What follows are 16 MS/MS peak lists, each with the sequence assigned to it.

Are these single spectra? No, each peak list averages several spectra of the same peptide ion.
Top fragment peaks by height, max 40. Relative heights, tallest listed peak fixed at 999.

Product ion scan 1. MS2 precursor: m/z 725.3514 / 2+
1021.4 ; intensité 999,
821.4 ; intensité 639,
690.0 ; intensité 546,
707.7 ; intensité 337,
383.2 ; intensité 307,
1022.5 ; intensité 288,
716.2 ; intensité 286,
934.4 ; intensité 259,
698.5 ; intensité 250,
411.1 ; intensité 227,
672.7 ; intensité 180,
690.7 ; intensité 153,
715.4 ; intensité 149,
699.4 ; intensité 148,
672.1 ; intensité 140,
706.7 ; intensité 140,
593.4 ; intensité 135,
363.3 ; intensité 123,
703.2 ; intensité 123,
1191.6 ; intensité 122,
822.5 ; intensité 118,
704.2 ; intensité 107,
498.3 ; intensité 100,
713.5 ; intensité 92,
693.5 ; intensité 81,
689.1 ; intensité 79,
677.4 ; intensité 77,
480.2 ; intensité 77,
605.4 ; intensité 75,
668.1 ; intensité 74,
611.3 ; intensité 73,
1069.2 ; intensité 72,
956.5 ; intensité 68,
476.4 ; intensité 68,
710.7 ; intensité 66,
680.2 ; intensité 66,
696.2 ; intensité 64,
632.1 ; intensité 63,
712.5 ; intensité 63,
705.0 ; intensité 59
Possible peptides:
  EEGISLSEEITDK (very high)
Labelled peaks: 363.3 -> y3+ | 411.1 -> b4-H2O+ or y7++ | 476.4 -> y4+ | 498.3 -> b5-H2O+ | 605.4 -> y5+ | 611.3 -> b6-H2O+ | 821.4 -> y7+ | 822.5 -> y7+ isotope | 934.4 -> y8+ | 956.5 -> b9-H2O+ | 1021.4 -> y9+ | 1022.5 -> y9+ isotope | 1191.6 -> y11+

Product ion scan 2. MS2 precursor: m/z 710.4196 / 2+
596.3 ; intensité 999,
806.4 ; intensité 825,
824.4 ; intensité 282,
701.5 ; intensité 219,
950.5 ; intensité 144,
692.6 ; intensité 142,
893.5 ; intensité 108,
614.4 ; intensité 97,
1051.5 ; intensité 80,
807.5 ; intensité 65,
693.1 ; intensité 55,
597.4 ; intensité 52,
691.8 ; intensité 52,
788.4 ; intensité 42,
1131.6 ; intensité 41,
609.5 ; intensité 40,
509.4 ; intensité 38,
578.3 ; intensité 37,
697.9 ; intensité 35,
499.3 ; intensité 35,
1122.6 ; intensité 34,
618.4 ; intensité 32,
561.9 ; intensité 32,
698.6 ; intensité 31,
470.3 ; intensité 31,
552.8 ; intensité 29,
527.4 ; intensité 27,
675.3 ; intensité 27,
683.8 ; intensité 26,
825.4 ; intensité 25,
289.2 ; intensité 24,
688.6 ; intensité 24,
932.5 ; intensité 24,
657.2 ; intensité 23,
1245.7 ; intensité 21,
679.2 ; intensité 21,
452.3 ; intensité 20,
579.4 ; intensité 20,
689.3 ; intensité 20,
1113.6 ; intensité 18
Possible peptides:
  ALIATGSPLPPLNR (very high)
Labelled peaks: 289.2 -> y2+ | 452.3 -> b5-H2O+ | 470.3 -> b5+ | 509.4 -> b6-H2O+ | 527.4 -> b6+ | 552.8 -> y11-H2O++ | 561.9 -> y11++ | 578.3 -> y5-H2O+ | 596.3 -> y5+ | 597.4 -> y5+ isotope | 614.4 -> b7+ | 618.4 -> y12++ | 701.5 -> precursor-H2O++ | 788.4 -> y7-H2O+ | 806.4 -> y7+ | 807.5 -> y7+ isotope | 824.4 -> b9+ | 825.4 -> b9+ isotope | 893.5 -> y8+ | 932.5 -> y9-H2O+ | 950.5 -> y9+ | 1051.5 -> y10+ | 1113.6 -> b12-H2O+ | 1122.6 -> y11+ | 1131.6 -> b12+ | 1245.7 -> b13+

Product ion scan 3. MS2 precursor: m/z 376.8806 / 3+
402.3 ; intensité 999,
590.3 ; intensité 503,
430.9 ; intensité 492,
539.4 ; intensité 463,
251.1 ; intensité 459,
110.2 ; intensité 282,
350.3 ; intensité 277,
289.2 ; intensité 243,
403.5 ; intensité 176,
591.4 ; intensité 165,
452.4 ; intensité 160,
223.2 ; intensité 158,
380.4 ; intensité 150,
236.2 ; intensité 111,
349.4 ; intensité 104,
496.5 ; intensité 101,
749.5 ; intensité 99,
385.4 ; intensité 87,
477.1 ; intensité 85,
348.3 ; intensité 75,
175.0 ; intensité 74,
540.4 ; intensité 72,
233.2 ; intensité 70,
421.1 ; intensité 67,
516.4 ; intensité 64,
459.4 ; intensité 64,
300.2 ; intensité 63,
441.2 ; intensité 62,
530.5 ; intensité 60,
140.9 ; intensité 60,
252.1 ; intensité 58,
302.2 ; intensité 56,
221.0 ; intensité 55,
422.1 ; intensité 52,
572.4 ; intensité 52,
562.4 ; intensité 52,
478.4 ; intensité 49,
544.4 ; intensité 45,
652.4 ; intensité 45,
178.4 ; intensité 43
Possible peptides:
  HLEPLHLNR (very high)
Labelled peaks: 110.2 -> Imm-H | 223.2 -> a2+ | 233.2 -> b2-H2O+ | 251.1 -> b2+ | 289.2 -> y2+ | 380.4 -> b3+ | 385.4 -> y3-NH3+ | 402.3 -> y3+ | 421.1 -> b7++ | 430.9 -> y7-H2O++ | 477.1 -> b4+ | 496.5 -> y8++ | 539.4 -> y4+ | 540.4 -> y4+ isotope | 572.4 -> b5-H2O+ | 590.3 -> b5+ | 591.4 -> b5+ isotope | 652.4 -> y5+ | 749.5 -> y6+

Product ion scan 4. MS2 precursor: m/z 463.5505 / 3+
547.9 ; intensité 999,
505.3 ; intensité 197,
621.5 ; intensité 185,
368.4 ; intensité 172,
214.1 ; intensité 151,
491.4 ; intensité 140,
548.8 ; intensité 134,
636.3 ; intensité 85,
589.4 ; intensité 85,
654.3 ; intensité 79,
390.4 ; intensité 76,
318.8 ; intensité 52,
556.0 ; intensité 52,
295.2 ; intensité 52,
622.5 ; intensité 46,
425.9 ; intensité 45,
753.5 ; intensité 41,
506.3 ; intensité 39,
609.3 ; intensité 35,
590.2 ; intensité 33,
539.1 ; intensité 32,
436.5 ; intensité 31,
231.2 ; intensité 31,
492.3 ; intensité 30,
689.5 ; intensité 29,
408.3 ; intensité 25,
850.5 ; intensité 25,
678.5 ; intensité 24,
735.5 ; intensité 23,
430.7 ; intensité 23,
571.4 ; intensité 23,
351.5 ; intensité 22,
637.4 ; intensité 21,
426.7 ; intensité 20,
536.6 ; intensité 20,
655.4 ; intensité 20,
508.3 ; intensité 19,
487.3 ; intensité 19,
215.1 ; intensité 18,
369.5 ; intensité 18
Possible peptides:
  FM[Oxidation]LMDVMDSRK (very high)
Labelled peaks: 295.2 -> b2+ | 368.4 -> y6++ or b6-H2O++ | 408.3 -> b3+ | 425.9 -> y7++ | 491.4 -> y8++ or b8-H2O++ | 505.3 -> y4+ | 506.3 -> y4+ isotope | 547.9 -> y9++ | 621.5 -> y10++ | 636.3 -> y5+ | 637.4 -> y5+ isotope | 654.3 -> b5+ | 655.4 -> b5+ isotope | 735.5 -> y6+ | 753.5 -> b6+ | 850.5 -> y7+

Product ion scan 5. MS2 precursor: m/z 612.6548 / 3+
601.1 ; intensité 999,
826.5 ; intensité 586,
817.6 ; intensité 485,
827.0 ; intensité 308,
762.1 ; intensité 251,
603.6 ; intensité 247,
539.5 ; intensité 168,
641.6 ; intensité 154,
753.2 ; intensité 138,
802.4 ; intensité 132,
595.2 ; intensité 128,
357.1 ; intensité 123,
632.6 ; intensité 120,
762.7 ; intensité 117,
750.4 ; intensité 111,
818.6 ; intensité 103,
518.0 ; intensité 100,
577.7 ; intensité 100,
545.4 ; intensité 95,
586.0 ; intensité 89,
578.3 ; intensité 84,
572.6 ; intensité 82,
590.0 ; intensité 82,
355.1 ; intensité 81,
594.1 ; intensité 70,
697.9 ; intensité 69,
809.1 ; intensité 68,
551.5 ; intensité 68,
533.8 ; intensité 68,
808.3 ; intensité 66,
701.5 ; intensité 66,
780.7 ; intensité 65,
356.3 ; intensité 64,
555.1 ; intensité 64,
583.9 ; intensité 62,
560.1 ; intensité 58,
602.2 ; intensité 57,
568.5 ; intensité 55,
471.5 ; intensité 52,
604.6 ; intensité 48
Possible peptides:
  AIEQLDHVQTETPNLK (very high)
Labelled peaks: 518.0 -> b9++ | 568.5 -> b10++ | 583.9 -> y10++ | 641.6 -> y11++ | 697.9 -> y12++ | 701.5 -> y6+ | 762.1 -> y13++ | 802.4 -> y7+ | 817.6 -> y14-H2O++ | 826.5 -> y14++

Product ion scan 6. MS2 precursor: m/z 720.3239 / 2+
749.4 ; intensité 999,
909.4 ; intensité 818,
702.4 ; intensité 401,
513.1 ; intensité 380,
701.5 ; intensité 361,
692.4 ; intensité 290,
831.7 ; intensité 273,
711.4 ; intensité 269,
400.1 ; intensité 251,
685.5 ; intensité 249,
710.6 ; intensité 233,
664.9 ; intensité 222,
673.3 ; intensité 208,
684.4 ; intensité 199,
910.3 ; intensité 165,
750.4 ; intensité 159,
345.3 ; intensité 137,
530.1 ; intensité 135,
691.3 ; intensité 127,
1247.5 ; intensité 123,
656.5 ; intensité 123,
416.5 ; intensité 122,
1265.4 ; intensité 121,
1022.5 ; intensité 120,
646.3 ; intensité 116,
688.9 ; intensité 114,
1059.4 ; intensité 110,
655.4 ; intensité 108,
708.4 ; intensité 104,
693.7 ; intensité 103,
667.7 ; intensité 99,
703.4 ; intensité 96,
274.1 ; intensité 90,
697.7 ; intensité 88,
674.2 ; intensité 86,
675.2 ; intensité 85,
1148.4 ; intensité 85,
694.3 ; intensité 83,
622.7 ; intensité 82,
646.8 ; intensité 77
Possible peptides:
  EC[Carbamidomethyl]QLC[Carbamidomethyl]GPSYAVR (very high)
Labelled peaks: 274.1 -> y2+ | 345.3 -> y3+ | 400.1 -> b3-H2O+ | 513.1 -> b4-H2O+ | 646.8 -> y11-H2O++ | 673.3 -> b5-H2O+ | 691.3 -> b5+ | 692.4 -> y6+ | 711.4 -> precursor-H2O++ | 749.4 -> y7+ | 750.4 -> y7+ isotope | 909.4 -> y8+ | 910.3 -> y8+ isotope | 1022.5 -> y9+ | 1148.4 -> b10-H2O+ | 1247.5 -> b11-H2O+ | 1265.4 -> b11+

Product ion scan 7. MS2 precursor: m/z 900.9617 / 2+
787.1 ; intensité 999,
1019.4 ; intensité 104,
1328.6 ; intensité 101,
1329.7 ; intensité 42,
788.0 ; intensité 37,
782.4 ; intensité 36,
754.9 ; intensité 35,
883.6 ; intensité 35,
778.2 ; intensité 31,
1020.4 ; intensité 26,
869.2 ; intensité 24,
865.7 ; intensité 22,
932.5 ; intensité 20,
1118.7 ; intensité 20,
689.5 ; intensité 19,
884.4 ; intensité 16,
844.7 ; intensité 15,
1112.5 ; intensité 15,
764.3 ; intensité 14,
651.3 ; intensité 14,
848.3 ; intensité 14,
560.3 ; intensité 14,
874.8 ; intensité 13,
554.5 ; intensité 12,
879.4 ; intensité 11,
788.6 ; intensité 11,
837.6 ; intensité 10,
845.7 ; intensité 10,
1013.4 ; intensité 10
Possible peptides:
  DIPM[Oxidation]PLVSSGVETGNLR (very high)
Labelled peaks: 560.3 -> y5+ | 782.4 -> b7+ | 787.1 -> y15++ | 869.2 -> b8+ | 932.5 -> y9+ | 1019.4 -> y10+ | 1020.4 -> y10+ isotope | 1112.5 -> b11+ | 1118.7 -> y11+ | 1328.6 -> y13+ | 1329.7 -> y13+ isotope

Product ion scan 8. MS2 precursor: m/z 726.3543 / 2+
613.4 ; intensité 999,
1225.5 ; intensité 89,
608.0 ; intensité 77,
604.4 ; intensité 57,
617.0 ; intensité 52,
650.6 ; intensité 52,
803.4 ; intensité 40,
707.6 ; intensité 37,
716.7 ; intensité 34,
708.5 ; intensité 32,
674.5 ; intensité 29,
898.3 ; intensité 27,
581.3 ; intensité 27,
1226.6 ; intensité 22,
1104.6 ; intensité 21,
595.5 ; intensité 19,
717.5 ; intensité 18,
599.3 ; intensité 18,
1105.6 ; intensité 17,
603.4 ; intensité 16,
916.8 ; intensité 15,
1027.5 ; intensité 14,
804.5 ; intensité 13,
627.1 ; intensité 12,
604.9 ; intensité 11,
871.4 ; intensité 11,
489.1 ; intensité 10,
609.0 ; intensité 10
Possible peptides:
  IIPTESTEYNER (high)
Labelled peaks: 581.3 -> y4+ | 604.4 -> y10-H2O++ | 613.4 -> y10++ | 871.4 -> b8+ | 898.3 -> y7+ | 1225.5 -> y10+ | 1226.6 -> y10+ isotope

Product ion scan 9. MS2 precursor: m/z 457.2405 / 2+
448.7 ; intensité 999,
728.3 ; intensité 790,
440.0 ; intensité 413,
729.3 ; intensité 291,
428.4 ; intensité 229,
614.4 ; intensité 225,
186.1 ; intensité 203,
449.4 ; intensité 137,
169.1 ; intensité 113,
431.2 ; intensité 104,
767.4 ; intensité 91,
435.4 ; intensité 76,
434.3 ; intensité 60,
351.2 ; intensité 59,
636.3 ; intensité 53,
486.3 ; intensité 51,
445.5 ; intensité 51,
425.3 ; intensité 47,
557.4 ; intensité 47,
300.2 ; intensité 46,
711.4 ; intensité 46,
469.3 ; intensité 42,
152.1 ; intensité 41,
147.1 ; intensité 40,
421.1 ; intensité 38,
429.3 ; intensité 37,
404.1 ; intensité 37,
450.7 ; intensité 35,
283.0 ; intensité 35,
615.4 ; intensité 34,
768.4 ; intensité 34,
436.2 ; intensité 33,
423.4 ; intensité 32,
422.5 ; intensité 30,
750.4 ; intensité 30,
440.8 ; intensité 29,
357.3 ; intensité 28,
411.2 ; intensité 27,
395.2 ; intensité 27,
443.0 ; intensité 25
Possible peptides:
  GQNGEPALK (very high)
Labelled peaks: 147.1 -> y1+ | 169.1 -> b2-NH3+ | 186.1 -> b2+ | 300.2 -> b3+ | 357.3 -> b4+ | 428.4 -> y4+ | 429.3 -> y4+ isotope | 448.7 -> precursor-H2O++ | 469.3 -> b5-NH3+ | 486.3 -> b5+ | 557.4 -> y5+ | 614.4 -> y6+ | 615.4 -> y6+ isotope | 636.3 -> b7-H2O+ | 711.4 -> y7-NH3+ | 728.3 -> y7+ | 729.3 -> y7+ isotope | 750.4 -> b8-NH3+ | 767.4 -> b8+ | 768.4 -> b8+ isotope

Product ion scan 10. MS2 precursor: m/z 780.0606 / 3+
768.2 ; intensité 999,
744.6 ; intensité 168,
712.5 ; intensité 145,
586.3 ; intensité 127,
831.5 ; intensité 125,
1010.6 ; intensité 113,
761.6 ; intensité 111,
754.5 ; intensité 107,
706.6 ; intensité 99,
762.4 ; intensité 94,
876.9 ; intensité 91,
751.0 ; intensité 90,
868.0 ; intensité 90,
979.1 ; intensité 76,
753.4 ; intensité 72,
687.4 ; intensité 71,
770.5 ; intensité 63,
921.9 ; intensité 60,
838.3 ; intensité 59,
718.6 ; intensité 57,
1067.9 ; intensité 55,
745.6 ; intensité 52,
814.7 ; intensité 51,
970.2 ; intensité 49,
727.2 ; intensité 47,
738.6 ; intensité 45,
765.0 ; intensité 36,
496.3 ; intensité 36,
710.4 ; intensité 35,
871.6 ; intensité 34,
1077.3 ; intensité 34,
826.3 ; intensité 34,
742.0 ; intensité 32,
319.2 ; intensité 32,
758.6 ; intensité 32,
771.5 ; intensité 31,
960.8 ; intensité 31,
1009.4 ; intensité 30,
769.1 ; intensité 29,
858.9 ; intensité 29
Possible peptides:
  ANPVNTLQSQFSGYGSTPAVTAK (high)
Labelled peaks: 319.2 -> y3+ | 496.3 -> b5+ | 586.3 -> y6+ | 687.4 -> y7+ | 710.4 -> b7+ | 751.0 -> y15++ | 754.5 -> b14++ | 826.3 -> b16++ | 831.5 -> y9+ | 838.3 -> b8+ | 868.0 -> b17-H2O++ | 871.6 -> y17++ | 876.9 -> b17++ | 921.9 -> y18++ | 979.1 -> y19++ | 1010.6 -> b20++ | 1077.3 -> y21++

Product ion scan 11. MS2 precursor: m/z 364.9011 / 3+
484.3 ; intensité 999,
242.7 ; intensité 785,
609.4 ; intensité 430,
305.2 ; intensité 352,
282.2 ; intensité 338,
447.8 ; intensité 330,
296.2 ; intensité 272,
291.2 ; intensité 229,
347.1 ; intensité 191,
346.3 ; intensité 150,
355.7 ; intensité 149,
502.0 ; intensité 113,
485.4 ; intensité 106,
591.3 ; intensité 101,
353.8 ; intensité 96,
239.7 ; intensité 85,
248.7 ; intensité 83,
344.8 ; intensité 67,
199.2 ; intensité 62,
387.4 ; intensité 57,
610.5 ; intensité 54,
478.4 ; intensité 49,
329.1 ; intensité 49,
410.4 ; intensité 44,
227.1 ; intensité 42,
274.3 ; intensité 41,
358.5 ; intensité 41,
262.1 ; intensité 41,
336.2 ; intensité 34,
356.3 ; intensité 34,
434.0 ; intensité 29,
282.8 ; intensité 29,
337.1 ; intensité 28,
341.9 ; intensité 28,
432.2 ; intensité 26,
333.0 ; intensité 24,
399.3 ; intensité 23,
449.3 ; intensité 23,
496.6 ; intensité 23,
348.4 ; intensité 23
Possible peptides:
  ERLPLPLVR (very high)
Labelled peaks: 239.7 -> b4-H2O++ | 242.7 -> y4++ | 248.7 -> b4++ | 274.3 -> y2+ | 296.2 -> b5-H2O++ | 305.2 -> b5++ | 353.8 -> b6++ | 387.4 -> y3+ | 399.3 -> b3+ | 410.4 -> b7++ | 484.3 -> y4+ | 485.4 -> y4+ isotope | 591.3 -> b5-H2O+ | 609.4 -> b5+ | 610.5 -> b5+ isotope

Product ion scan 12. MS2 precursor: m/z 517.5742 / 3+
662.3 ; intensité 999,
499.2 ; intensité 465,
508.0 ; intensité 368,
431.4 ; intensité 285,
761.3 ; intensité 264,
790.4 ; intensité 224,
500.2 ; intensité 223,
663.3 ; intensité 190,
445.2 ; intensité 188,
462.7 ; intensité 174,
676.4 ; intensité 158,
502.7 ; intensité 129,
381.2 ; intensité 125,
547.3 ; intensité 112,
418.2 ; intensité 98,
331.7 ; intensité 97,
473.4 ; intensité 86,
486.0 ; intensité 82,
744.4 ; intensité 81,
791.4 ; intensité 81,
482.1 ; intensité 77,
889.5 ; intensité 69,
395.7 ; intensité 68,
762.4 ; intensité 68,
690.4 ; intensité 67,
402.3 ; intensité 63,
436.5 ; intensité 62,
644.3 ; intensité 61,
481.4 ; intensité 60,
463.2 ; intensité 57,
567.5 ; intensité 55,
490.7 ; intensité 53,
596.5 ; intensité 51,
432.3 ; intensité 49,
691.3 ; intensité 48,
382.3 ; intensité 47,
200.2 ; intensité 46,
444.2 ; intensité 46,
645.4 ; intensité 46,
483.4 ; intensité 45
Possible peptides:
  AKPESNYVDEQDR (very high)
Labelled peaks: 200.2 -> b2+ | 331.7 -> y5++ | 381.2 -> y6++ | 395.7 -> b7++ | 418.2 -> y3+ | 445.2 -> b8++ | 462.7 -> y7++ | 502.7 -> b9++ | 547.3 -> y4+ | 567.5 -> b10++ | 644.3 -> y5-H2O+ | 662.3 -> y5+ | 663.3 -> y5+ isotope | 676.4 -> y11++ | 761.3 -> y6+ | 762.4 -> y6+ isotope | 790.4 -> b7+ | 791.4 -> b7+ isotope | 889.5 -> b8+

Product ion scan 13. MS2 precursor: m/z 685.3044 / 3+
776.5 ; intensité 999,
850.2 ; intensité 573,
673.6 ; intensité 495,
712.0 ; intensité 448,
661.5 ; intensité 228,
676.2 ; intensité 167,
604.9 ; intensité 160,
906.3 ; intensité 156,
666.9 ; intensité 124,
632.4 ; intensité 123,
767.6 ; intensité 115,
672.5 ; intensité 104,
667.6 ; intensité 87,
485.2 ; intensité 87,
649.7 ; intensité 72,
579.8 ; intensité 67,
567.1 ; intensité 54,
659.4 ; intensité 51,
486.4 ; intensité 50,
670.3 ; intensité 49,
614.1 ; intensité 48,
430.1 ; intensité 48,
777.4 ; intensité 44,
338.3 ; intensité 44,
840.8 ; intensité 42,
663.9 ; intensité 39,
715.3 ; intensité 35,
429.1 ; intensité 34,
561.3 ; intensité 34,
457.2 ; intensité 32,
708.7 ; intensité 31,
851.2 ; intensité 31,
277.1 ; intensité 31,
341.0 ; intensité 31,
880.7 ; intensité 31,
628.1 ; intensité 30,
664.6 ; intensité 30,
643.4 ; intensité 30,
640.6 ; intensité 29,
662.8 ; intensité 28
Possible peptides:
  ELLFETYNESDGHENEK (high)
Labelled peaks: 338.3 -> b3-H2O+ | 485.2 -> b4-H2O+ | 579.8 -> y10++ | 604.9 -> b10-H2O++ or y15+++ | 632.4 -> b5+ | 661.5 -> y11++ | 712.0 -> y12++ | 715.3 -> b6-H2O+ | 776.5 -> y13++ | 850.2 -> y14++ | 906.3 -> y15++

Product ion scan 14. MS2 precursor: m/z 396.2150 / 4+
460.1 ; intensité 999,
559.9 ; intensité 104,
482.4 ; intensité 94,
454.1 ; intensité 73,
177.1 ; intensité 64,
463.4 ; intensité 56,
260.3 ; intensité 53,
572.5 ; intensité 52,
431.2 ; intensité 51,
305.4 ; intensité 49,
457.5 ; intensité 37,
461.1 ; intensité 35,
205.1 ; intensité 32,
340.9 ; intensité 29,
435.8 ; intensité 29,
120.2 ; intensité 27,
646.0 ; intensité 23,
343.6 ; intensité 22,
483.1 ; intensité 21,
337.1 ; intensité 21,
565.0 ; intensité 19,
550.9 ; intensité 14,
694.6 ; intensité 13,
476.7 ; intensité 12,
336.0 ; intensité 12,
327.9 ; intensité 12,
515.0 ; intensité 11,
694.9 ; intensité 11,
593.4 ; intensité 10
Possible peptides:
  GFSFDDLLRRDLK (very high)
Labelled peaks: 120.2 -> Imm-F | 177.1 -> a2+ | 205.1 -> b2+ | 260.3 -> y2+ | 305.4 -> y7+++ | 457.5 -> y7++ | 460.1 -> y11+++ | 572.5 -> y9++ | 646.0 -> y10++

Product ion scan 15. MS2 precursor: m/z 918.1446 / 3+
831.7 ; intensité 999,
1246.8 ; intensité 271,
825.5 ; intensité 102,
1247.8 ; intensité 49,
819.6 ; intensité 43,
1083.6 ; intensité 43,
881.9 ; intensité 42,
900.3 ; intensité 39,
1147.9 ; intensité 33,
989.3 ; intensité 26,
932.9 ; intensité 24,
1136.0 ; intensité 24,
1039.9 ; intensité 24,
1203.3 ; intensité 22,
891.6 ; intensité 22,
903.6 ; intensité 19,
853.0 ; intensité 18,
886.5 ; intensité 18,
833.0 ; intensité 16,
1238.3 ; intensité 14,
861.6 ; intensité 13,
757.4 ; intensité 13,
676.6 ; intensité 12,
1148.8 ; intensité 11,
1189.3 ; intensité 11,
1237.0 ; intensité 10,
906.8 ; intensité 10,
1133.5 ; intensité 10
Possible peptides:
  FLPTESTLTADDILFGNQFEKPLR (high)
Labelled peaks: 825.5 -> y22-H2O+++ | 831.7 -> y22+++ | 881.9 -> y15++ | 989.3 -> y17++ | 1039.9 -> y18++ | 1147.9 -> y20++ | 1246.8 -> y22++

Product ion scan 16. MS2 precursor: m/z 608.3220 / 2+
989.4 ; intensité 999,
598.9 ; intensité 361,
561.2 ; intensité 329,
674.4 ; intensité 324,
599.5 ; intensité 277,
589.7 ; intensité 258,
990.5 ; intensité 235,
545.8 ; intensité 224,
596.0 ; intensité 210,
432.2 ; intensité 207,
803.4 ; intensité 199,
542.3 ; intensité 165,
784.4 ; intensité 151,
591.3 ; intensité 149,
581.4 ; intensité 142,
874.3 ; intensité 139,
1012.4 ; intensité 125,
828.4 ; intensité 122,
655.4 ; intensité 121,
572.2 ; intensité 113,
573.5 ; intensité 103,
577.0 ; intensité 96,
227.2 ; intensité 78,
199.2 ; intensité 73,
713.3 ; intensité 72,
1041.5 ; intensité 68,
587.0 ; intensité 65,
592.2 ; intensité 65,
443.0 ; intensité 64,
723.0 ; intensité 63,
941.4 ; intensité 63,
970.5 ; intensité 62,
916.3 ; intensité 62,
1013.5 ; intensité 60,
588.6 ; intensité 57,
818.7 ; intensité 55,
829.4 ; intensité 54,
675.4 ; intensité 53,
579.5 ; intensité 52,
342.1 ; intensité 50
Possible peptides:
  IIDAEIEWAR (very high)
Labelled peaks: 199.2 -> a2+ | 227.2 -> b2+ | 342.1 -> b3+ | 432.2 -> y3+ | 542.3 -> b5+ | 561.2 -> y4+ | 598.9 -> precursor-H2O++ | 655.4 -> b6+ | 674.4 -> y5+ | 675.4 -> y5+ isotope | 784.4 -> b7+ | 803.4 -> y6+ | 874.3 -> y7+ | 970.5 -> b8+ | 989.4 -> y8+ | 990.5 -> y8+ isotope | 1041.5 -> b9+

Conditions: The sample was prepared from Schizosaccharomyces pombe. Method used for fragmentation: CID. Fragment masses are of low resolution, good to about 0.5 m/z.